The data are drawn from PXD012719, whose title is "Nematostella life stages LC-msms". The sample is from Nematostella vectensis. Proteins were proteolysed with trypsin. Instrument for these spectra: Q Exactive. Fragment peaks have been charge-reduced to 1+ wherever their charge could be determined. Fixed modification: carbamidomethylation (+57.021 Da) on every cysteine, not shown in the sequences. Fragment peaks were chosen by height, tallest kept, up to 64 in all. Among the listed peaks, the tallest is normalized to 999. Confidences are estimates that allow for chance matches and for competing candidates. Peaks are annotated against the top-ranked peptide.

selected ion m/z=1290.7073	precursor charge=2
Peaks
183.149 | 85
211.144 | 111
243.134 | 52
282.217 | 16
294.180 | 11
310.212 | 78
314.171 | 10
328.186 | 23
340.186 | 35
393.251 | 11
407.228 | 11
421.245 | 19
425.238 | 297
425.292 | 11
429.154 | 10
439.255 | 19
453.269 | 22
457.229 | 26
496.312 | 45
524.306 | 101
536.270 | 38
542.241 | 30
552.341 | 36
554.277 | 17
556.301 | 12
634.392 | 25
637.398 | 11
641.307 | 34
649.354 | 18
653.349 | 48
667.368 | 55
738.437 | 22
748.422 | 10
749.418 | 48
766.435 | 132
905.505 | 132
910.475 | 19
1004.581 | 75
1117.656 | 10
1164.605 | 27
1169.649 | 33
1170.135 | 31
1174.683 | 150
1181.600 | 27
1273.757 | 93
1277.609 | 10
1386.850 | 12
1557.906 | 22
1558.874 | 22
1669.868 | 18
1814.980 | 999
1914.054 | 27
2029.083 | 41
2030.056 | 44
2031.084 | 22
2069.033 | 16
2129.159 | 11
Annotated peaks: 183.15 is internal PI-CO, 211.14 is internal PI, 243.13 is b2, 310.21 is internal PIV, 314.17 is internal VDV, 328.19 is internal IVD, 340.19 is b3, 425.24 is internal PIVD, 429.15 is internal PCGN, 439.26 is internal EPIV, 453.27 is b4, 524.31 is internal PIVDV, 542.24 is internal PCGNI, 552.34 is b5, 634.39 is y5, 641.31 is internal PCGNIV, 649.35 is b6-H2O, 667.37 is b6, 738.44 is a7, 748.42 is b7-H2O, 749.42 is y6, 766.44 is b7, 905.51 is y8, 1004.58 is y9, 1117.66 is y10, 1169.65 is y22²⁺, 1174.68 is y11, 1273.76 is y12, 1386.85 is y13, 1557.91 is y15, 1814.98 is y17, 1914.05 is y18, 2029.08 is y19
Top candidate: IEPIVDVPCGNIVGLVGVDQFLVK
Reliability: secure, 99%
Other candidates: none found
Error: -1.3 ppm | Explained intensity: 84% | Cleavages seen: 15 of 23 | From protein: Tr-type G domain-containing protein (NEMVEDRAFT_v1g162182, A7RSB9) | Protein's organism: Nematostella vectensis | Neutral mass: 2579.400 Da | Order not fixed by the main ion series: I1-E2, P8-C9, G10-N11, G17-V18, Q20-K24